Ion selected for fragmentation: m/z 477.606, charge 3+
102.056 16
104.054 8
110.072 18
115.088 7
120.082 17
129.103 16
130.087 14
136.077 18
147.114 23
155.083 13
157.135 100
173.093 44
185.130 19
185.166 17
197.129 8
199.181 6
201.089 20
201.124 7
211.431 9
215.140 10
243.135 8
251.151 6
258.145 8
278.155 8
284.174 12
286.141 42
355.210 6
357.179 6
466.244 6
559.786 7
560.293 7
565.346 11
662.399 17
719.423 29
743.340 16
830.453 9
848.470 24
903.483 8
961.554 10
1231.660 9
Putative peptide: AIGDIIEGPPLAHK
Match confidence: confident
Molecular formula: C65H107N17O19; Calculated monoisotopic mass: 1429.7929 Da; Explained intensity: 63%; Bond coverage: 10 of 13; From protein: Dihydrolipoyl dehydrogenase (pdhD, P21880); Protein's organism: Bacillus subtilis; Neutral mass: 1429.796 Da; Peptide ends: one end was not made by the enzyme
What each peak is:
157.14: a2
286.14: internal IGD
719.42: y7
848.47: y8
147.11: y1
185.13: b2
110.07: H immonium
662.40: y6
102.06: E immonium
129.10: y1-H2O
130.09: y1-NH3
155.08: internal GP
284.17: y2
565.35: y5
215.14: internal IE-CO
961.55: y9
830.45: y8-H2O
243.14: internal IE
355.21: y3
357.18: b4

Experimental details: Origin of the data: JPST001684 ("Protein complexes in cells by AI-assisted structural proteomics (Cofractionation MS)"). Species: Bacillus subtilis subsp. subtilis str. 168. Sample conditions: strain: 168. Proteins were digested with trypsin. Run on Q Exactive.